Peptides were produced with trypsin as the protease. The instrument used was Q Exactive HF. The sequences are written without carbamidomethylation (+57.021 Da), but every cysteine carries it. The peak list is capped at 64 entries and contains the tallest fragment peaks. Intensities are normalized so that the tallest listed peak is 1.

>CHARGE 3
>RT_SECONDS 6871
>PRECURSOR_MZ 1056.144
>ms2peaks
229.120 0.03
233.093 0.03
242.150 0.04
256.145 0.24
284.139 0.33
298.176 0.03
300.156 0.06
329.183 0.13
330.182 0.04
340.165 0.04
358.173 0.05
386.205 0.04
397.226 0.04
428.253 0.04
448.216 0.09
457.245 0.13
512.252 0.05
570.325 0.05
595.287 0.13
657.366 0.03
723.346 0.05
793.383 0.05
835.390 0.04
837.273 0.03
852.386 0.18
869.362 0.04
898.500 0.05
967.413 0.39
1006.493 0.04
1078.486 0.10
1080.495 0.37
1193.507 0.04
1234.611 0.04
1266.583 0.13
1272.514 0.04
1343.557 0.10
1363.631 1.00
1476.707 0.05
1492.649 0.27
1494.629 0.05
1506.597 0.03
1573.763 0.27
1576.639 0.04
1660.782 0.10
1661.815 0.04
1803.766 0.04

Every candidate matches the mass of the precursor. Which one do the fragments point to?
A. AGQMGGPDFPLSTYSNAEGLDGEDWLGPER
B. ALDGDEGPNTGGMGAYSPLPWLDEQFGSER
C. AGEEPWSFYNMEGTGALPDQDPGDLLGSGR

B, sequence ALDGDEGPNTGGMGAYSPLPWLDEQFGSER.

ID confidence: near certain, 99%
Peak annotations:
  448.216 y4
  595.287 y5
  723.346 y6
  852.386 y7
  967.413 y8
  1080.495 y9
  1266.583 y10
  1363.631 y11
  1476.707 y12
  1573.763 y13
  1660.782 y14
  300.156 b3
  869.362 b9
  1272.514 b14
  1343.557 b15
  1506.597 b16
  1803.766 b19
  1576.639 b17-NH3
  229.120 int(LD)
  256.145 int(PW-CO)
  284.139 int(PW)
  298.176 int(SPL)
  397.226 int(LPW)
  512.252 int(PWLD)